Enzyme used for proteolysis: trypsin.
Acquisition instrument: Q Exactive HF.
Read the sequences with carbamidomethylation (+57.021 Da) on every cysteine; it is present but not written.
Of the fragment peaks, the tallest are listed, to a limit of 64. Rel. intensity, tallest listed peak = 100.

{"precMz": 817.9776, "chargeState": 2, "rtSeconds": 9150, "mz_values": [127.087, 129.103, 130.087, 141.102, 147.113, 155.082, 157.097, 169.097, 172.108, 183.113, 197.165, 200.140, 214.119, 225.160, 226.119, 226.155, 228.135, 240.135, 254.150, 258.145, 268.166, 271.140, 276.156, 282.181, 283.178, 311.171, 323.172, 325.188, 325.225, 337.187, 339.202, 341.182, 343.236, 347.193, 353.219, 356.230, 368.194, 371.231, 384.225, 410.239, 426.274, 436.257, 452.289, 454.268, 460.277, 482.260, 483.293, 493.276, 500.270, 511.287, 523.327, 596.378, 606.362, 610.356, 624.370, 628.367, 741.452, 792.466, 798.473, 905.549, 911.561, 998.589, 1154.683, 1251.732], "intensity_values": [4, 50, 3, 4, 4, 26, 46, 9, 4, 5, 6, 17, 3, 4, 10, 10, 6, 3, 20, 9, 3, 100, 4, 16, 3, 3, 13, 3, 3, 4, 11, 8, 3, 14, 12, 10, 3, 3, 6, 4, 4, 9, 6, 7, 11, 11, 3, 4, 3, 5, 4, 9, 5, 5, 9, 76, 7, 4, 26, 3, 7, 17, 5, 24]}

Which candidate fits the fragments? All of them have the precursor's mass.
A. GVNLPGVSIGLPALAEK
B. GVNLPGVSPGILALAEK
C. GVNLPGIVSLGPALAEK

Answer: A

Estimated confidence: very high, 99%
Marked peaks: internal PG-CO 127.087; a2 129.103; y1-NH3 130.087; internal PA-CO 141.102; y1 147.113; internal PG 155.082; b2 157.097; internal PA 169.097; internal NL-CO 200.140; internal VN 214.119; internal NL 228.135; internal PGV 254.150; y2-H2O 258.145; internal LPG 268.166; b3 271.140; y2 276.156; internal LPA 282.181; internal NLP 325.188; internal GLPA 339.202; internal PGVS 341.182; y3 347.193; internal PALA 353.219; a4 356.230; internal SIGL 371.231; b4 384.225; internal PGVSI 454.268; y4 460.277; internal PALAE 482.260; internal PGVSIG 511.287; y6-H2O 610.356; y6 628.367; y7 741.452; y8 798.473; y9 911.561; y10 998.589; y12 1154.683; y13 1251.732